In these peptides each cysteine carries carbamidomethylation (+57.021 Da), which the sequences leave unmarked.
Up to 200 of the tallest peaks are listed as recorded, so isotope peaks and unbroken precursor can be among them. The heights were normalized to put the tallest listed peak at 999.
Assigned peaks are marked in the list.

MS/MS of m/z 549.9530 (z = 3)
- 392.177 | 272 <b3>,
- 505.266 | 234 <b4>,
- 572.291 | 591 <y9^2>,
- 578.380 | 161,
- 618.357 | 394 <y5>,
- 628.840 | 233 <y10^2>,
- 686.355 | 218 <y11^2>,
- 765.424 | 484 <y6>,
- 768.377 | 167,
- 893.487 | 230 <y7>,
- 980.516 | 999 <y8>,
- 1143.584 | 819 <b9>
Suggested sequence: LYDIYSQFLDSRK - confident
Calculated mass: 1646.8304 Da
Mass error: +4.1 ppm
Backbone bonds with an ion: 8 of 12
Measured neutral mass: 1646.837 Da
Residues whose order the peaks leave open: L1-Y2, D10-K13

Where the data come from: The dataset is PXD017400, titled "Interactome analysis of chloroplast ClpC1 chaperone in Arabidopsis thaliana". Sample organism: Arabidopsis thaliana. Sample conditions: material: rosette leaf, StrepTactin affinity eluate. The protease used was trypsin. Instrument | Q Exactive.